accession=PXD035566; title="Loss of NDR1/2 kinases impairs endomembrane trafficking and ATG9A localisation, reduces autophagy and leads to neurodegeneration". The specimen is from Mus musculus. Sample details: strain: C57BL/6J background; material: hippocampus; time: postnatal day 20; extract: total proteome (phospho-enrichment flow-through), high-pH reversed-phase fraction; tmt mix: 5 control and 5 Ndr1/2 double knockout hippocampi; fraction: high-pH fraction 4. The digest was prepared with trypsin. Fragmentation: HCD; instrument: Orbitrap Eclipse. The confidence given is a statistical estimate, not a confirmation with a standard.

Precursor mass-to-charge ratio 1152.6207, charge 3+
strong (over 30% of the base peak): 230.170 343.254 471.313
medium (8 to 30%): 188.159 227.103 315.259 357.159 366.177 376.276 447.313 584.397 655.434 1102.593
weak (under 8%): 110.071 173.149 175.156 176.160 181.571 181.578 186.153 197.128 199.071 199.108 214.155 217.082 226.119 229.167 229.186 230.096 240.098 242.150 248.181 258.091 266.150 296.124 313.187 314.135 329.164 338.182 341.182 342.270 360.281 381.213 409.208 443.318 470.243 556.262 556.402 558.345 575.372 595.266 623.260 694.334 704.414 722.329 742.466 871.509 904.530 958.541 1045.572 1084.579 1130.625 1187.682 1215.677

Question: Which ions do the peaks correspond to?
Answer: y1 +K(+229.16) (376.276) | y2 +A (447.313) | y3 +Q (575.372) | y4 +E (704.414) | y6 +SI (904.530) | y8 +PE (1130.625) | b1 +(+229.16)-I (343.254) | b2 +Q (471.313) | b3 +I (584.397) | b4 +A (655.434) | b5 +S (742.466) | b6 +E (871.509) | b7 +S (958.541) | b8 +S (1045.572) | b9 +G (1102.593) | b10 +I (1215.677) | b18²⁺ (1084.579) | y3-NH3 (558.345) | a1 (315.259) | a2 (443.318) | a3 (556.402) | a10 (1187.682) | SE-H2O internal (199.071) | TP internal (199.108) | QI-CO internal (214.155) | SE internal (217.082) | PE internal (227.103) | PC(+57.02)-CO internal (230.096) | QI internal (242.150) | PC(+57.02) internal (258.091) | PES-H2O internal (296.124) | QIA internal (313.187) | PES internal (314.135) | PC(+57.02)V internal (357.159) | PC(+57.02)VL internal (470.243) | PESIE internal (556.262) | intact tag (230.170)

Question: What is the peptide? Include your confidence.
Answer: (+229.16)-IQIASESSGIPERPC(+57.02)VLTGTPESIEQAK(+229.16) (confidence 0.99)

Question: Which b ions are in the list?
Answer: b1, b2, b3, b4, b5, b6, b7, b8, b9, b10 and b18.

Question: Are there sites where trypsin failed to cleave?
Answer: No missed cleavages.

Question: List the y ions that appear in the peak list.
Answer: y1, y2, y3, y4, y6 and y8.